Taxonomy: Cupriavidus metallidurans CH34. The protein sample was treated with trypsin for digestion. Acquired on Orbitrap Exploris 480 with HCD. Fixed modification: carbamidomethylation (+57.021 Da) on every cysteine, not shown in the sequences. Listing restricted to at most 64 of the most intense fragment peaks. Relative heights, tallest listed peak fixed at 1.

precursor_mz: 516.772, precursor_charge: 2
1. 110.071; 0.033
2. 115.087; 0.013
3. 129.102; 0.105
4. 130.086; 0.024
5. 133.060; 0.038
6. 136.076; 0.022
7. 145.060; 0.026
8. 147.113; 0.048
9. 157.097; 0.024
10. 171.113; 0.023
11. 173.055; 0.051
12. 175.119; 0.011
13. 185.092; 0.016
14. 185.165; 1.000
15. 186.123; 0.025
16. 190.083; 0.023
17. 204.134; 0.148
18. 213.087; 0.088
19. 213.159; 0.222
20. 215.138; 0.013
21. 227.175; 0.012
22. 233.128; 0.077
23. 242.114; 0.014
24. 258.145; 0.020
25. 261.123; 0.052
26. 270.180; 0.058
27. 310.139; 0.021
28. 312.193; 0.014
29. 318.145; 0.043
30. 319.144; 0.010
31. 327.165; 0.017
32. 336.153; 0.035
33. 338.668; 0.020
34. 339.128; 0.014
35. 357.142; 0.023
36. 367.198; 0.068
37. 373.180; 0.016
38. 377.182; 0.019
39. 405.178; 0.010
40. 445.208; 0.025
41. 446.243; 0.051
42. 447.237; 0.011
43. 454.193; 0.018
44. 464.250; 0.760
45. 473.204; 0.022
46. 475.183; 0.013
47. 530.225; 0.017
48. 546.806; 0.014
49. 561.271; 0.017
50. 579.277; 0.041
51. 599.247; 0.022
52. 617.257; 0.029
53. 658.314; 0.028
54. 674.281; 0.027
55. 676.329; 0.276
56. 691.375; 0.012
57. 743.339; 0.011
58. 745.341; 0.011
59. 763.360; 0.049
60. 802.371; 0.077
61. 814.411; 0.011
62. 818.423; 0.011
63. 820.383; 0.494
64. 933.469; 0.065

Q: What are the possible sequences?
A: VIGSPDPYGK
Probability: 99%

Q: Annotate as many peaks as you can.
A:
* 129.102 = y1-H2O
* 130.086 = y1-NH3
* 136.076 = Imm-Y
* 145.060 = internal GS
* 147.113 = y1
* 157.097 = internal SP-CO
* 171.113 = internal IG
* 185.092 = internal SP
* 185.165 = a2
* 186.123 = y2-H2O
* 204.134 = y2
* 213.087 = internal PD
* 213.159 = b2
* 233.128 = internal PY-CO
* 242.114 = internal GSP
* 258.145 = internal IGS
* 261.123 = internal PY
* 270.180 = b3
* 310.139 = internal PDP
* 318.145 = internal PYG
* 338.668 = y6++
* 357.142 = internal GSPD
* 367.198 = y3
* 373.180 = y7-H2O++
* 446.243 = y4-H2O
* 464.250 = y4
* 473.204 = internal PDPY
* 530.225 = internal PDPYG
* 561.271 = y5-H2O
* 579.277 = y5
* 658.314 = y6-H2O
* 676.329 = y6
* 763.360 = y7
* 802.371 = y8-H2O
* 820.383 = y8
* 933.469 = y9